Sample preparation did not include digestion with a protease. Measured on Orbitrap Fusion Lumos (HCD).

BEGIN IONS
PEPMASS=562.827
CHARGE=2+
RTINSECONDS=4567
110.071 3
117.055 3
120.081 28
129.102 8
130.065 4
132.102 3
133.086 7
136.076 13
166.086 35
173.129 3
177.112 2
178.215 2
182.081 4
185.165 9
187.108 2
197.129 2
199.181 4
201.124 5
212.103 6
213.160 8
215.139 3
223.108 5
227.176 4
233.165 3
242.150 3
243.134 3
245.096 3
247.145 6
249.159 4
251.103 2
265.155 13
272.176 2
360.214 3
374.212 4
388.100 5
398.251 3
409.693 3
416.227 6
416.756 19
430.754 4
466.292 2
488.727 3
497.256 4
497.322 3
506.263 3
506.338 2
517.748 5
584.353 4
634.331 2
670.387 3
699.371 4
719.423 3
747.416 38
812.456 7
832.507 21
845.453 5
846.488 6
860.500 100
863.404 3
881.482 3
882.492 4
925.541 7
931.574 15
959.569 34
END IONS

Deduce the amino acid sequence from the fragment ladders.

The precursor appears at m/z 562.827 with charge 2+; its neutral mass is 1123.639 Da.

Reading from the N-terminal end, the b series starts at a proton (1.007):
b2 242.150: +241.143 = possibly L/I + Q
b3 398.251: +156.101 = R
b4 497.322: +99.071 = V
b5 584.353: +87.031 = S
b6 747.416: +163.063 = Y
b7 860.500: +113.084 = L/I
b8 959.569: +99.069 = V
Remainder from the last b ion to MH+ minus water: 147.07 = F

Partial sequence: [241.143]RVSYLVF. I and L are not distinguished.

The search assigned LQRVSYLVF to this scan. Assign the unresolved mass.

241.143 Da is LQ, whose residues add up to 241.143.
Whole peptide: calculated 1123.639 Da, measured 1123.639.

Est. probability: 99%
Peak labels: 860.500: b7; 747.416: b6; 166.086: y1; 959.569: b8; 120.081: immonium F; 832.507: a7; 931.574: a8; 136.076: immonium Y; 265.155: y2; 185.165: internal LV-CO; 213.160: internal LV; 247.145: y2-H2O; 223.108: internal SY-CO; 584.353: b5; 374.212: b6^2; 430.754: b7^2; 719.423: a6; 398.251: b3; 242.150: b2; 497.322: b4; 187.108: internal VS; 251.103: internal SY